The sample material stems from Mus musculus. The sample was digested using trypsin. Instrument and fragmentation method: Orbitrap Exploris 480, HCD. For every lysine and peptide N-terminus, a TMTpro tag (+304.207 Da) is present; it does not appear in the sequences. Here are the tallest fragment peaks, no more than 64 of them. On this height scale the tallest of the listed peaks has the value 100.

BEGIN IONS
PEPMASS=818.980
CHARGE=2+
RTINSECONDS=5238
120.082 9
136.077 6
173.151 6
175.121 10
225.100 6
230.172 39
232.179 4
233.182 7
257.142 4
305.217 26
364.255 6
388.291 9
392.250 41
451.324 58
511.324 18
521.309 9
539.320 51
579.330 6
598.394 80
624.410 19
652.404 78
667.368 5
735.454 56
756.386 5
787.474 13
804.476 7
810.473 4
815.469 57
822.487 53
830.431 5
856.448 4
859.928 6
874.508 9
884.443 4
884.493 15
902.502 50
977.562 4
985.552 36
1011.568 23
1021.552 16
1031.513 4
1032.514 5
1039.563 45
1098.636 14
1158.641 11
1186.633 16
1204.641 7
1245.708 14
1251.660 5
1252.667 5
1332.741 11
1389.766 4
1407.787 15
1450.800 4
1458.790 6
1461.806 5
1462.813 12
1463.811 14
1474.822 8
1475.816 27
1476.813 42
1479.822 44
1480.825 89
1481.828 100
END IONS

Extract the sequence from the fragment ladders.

Neutral mass 1635.945 Da (precursor m/z 818.980, 2+).

y ladder as read from the C-terminus, with water plus a proton (19.018) as the base:
y1 451.324: +432.306 = K(+304.21)
y2 598.394: +147.070 = F
y3 735.454: +137.060 = H
y4 822.487: +87.033 = S
y5 985.552: +163.065 = Y
y6 1098.636: +113.084 = L/I
y7 1245.708: +147.072 = F
From the last y ion to the whole peptide (MH+): 391.24 = S with the terminal +304.21

b series, N-terminal end first, starting from the mass of a proton (1.007):
b1 392.250: +391.243 = S with the terminal +304.21
b2 539.320: +147.070 = F
b3 652.404: +113.084 = L/I
b4 815.469: +163.065 = Y
b5 902.502: +87.033 = S
b6 1039.563: +137.061 = H
b7 1186.633: +147.070 = F
Gap between the last b ion and the whole peptide (MH+, less water): 432.31 = K(+304.21)

Match: SFLYSHFK, calculated mass 1635.927 Da. These steps cannot tell L from I.

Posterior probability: 0.99
Identified fragments:
451.324  y1
598.394  y2
735.454  y3
822.487  y4
985.552  y5
1098.636  y6
1245.708  y7
392.250  b1
539.320  b2
652.404  b3
815.469  b4
902.502  b5
1039.563  b6
1186.633  b7
804.476  y4-H2O
521.309  b2-H2O
884.493  b5-H2O
1021.552  b6-H2O
364.255  a1
511.324  a2
624.410  a3
787.474  a4
874.508  a5
1011.568  a6
1158.641  a7
225.100  int(SH)
120.082  imm(F)
136.077  imm(Y)
305.217  intact tag